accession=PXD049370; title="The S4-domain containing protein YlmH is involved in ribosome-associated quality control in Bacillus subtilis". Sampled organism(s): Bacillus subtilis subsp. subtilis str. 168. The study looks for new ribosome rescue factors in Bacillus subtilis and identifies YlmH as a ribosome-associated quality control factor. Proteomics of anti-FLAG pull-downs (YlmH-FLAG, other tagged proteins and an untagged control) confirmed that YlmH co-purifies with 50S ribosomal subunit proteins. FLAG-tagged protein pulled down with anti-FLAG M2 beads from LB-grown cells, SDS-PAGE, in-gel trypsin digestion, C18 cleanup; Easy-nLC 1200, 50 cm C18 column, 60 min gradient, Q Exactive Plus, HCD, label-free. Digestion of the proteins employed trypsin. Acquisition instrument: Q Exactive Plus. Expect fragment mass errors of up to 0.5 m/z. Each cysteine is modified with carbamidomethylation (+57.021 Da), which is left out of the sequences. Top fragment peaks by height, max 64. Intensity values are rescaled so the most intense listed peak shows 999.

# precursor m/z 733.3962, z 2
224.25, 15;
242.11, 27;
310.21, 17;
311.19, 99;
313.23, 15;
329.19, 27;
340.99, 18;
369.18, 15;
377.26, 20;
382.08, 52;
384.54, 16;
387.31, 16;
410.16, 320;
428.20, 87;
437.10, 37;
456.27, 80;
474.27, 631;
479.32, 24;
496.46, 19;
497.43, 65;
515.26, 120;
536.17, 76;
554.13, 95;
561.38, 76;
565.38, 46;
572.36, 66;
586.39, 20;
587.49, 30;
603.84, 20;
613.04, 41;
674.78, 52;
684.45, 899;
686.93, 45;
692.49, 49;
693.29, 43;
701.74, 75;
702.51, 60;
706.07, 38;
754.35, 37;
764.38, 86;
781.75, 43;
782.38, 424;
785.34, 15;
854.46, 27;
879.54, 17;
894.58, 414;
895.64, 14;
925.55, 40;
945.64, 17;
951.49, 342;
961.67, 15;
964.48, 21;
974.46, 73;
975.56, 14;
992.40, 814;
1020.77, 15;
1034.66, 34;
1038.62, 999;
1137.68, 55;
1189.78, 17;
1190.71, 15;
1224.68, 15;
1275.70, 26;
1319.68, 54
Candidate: [+26.0157]-SGASVSGPIPLPTEK (85%)
Modifications: an acetaldehyde adduct on the N-terminus | Calculated monoisotopic mass: 1464.7824 Da | Precursor error: -3.1 ppm | Cleavages seen: 10 of 14 | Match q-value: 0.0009 | Protein: Small ribosomal subunit protein uS10 (rpsJ, P21471) | Taxon: Bacillus subtilis | Neutral mass: 1464.778 Da
Assigned peaks:
mz,ion
377.26,y3
474.27,y4
587.49,y5
684.45,y6
894.58,y8
951.49,y9
1038.62,y10
1137.68,y11
613.04,y12²⁺
242.11,b3
329.19,b4
428.20,b5
515.26,b6
572.36,b7
782.38,b9
879.54,b10
992.40,b11
1319.68,b14
456.27,y4-H2O
603.84,y12-H2O²⁺
311.19,b4-H2O
410.16,b5-H2O
554.13,b7-H2O
764.38,b9-H2O
974.46,b11-H2O
754.35,a9
964.48,a11
895.64,y8 13C